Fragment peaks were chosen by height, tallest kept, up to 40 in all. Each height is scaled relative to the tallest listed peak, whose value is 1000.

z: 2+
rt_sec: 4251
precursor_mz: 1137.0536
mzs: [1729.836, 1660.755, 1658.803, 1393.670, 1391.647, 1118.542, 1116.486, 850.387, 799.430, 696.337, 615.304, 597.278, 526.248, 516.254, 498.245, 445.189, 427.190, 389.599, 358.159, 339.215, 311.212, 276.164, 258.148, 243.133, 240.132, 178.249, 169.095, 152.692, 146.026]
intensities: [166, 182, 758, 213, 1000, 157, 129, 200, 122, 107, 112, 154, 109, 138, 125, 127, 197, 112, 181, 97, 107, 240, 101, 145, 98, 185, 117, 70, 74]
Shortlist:
#1 LEDSVAPAVPTETIKEDSDEK | probable, 90%
Elemental formula: C96H157N23O40; Theoretical neutral mass: 2272.0958 Da; Cleavages seen: 8 of 20
Explained peaks: 1391.647 = y12; 1658.803 = y15; 850.387 = y7; 358.159 = b3; 1729.836 = y16; 597.278 = y10^2; 243.133 = b2; 445.189 = b4; 169.095 = internal-AP; 615.304 = b6; 526.248 = b5-H2O; 696.337 = y12^2; 258.148 = y2-H2O; 240.132 = internal-APA

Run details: Protease: trypsin. Fragmentation by HCD.